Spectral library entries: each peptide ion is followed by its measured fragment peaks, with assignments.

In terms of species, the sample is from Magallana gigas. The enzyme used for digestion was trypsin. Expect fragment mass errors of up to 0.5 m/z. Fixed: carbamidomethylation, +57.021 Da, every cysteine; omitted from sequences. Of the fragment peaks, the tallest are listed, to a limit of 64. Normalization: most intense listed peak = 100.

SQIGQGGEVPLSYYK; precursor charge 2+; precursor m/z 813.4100
'420.28' '16'
'448.26' '12'
'473.27' '9' <y3>
'560.34' '13' <y4>
'601.38' '8'
'606.39' '26'
'624.23' '8'
'677.42' '8'
'704.44' '9'
'706.07' '66' <y13++>
'720.33' '8'
'732.29' '12'
'739.37' '10' <b8-H2O>
'748.29' '9'
'757.50' '11' <b8>
'764.51' '10'
'770.50' '100' <y6>
'771.47' '27' <y6 isotope>
'774.63' '8'
'777.76' '10'
'778.59' '9'
'780.12' '9'
'781.62' '10'
'788.37' '8'
'790.66' '22'
'791.65' '16'
'794.89' '10'
'795.67' '25'
'796.40' '12'
'797.95' '11'
'798.60' '10'
'801.43' '16'
'803.19' '18'
'804.32' '38' <prec-H2O++>
'805.04' '20'
'838.49' '21' <b9-H2O>
'839.42' '14'
'856.50' '35' <b9>
'860.55' '21'
'862.48' '8'
'866.02' '38'
'866.70' '9'
'869.53' '19' <y7>
'870.51' '9' <y7 isotope>
'878.42' '16'
'879.54' '15'
'886.05' '35'
'888.06' '8'
'998.60' '8' <y8>
'1007.43' '31'
'1008.45' '17'
'1047.77' '12'
'1051.32' '15'
'1055.62' '17' <y9>
'1066.57' '9' <b11>
'1079.88' '26'
'1080.71' '22'
'1112.56' '46' <y10>
'1113.59' '26' <y10 isotope>
'1120.51' '10'
'1121.52' '10'
'1297.63' '32' <y12>
'1298.65' '18'
'1410.86' '12' <y13>
How sure: 99%

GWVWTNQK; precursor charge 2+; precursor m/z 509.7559
'187.06' '3'
'216.12' '11' <a2>
'226.15' '6' <b2-H2O>
'244.14' '56' <b2>
'245.15' '5'
'249.15' '5'
'298.19' '7'
'343.25' '34' <b3>
'344.26' '4'
'362.28' '3'
'388.39' '16' <y6++>
'389.27' '12' <y3>
'390.31' '2' <y3 isotope>
'417.28' '2'
'418.33' '3'
'441.96' '4'
'452.86' '2'
'477.24' '3'
'481.22' '2'
'483.68' '6'
'484.34' '3'
'485.32' '3'
'486.58' '5'
'487.45' '3'
'488.58' '2'
'490.23' '25' <y4>
'491.27' '8' <y4 isotope>
'492.30' '8'
'494.24' '6'
'497.51' '6'
'498.38' '3'
'500.08' '9'
'500.96' '45' <prec-H2O++>
'501.76' '4'
'502.64' '3'
'520.37' '3'
'529.22' '8' <b4>
'530.23' '4' <b4 isotope>
'569.71' '2'
'574.47' '2'
'598.19' '2'
'603.24' '2'
'611.66' '2'
'613.38' '3'
'618.24' '2'
'619.87' '4'
'626.85' '15'
'630.32' '8' <b5>
'631.39' '2' <b5 isotope>
'642.97' '2'
'645.28' '3'
'657.52' '4'
'658.36' '6' <y5-H2O>
'659.42' '2'
'670.90' '3'
'676.36' '100' <y5>
'677.32' '27' <y5 isotope>
'708.35' '3'
'722.38' '4'
'723.37' '2'
'771.50' '3'
'775.39' '61' <y6>
'776.42' '22' <y6 isotope>
'872.46' '3' <b7>
How sure: 90%

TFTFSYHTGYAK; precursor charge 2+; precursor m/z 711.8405
'221.16' '3' <a2>
'430.25' '5'
'442.56' '11'
'443.43' '4'
'537.37' '6'
'539.45' '6' <y5>
'556.56' '4'
'565.70' '9'
'566.47' '10' <b5-H2O>
'579.04' '14' <y10-H2O++>
'582.01' '4'
'584.42' '4' <b5>
'588.00' '30' <y10++>
'588.95' '7'
'618.55' '4'
'626.18' '5'
'647.55' '3'
'662.08' '4'
'662.92' '9'
'668.56' '4'
'674.55' '4'
'676.52' '10' <y6>
'677.47' '4' <y6 isotope>
'680.18' '5'
'685.22' '4'
'686.05' '10'
'689.61' '6'
'690.68' '5'
'691.40' '8'
'693.67' '5'
'694.57' '21'
'695.41' '10'
'696.61' '5'
'697.73' '7'
'698.74' '4'
'699.72' '4'
'700.47' '10'
'701.61' '5'
'703.11' '100' <prec-H2O++>
'704.01' '29'
'769.43' '4'
'779.06' '5'
'781.55' '6'
'831.38' '5'
'839.53' '7' <y7>
'840.59' '7'
'853.49' '3'
'864.71' '4'
'870.03' '4'
'871.28' '4'
'926.49' '13' <y8>
'927.51' '6' <y8 isotope>
'985.60' '4' <b8>
'993.71' '4'
'1047.46' '7'
'1073.53' '6' <y9>
'1074.61' '6'
'1095.56' '3'
'1096.50' '7'
'1112.66' '12'
'1162.61' '4'
'1163.64' '3'
'1174.56' '10' <y10>
'1175.60' '6' <y10 isotope>
How sure: 99%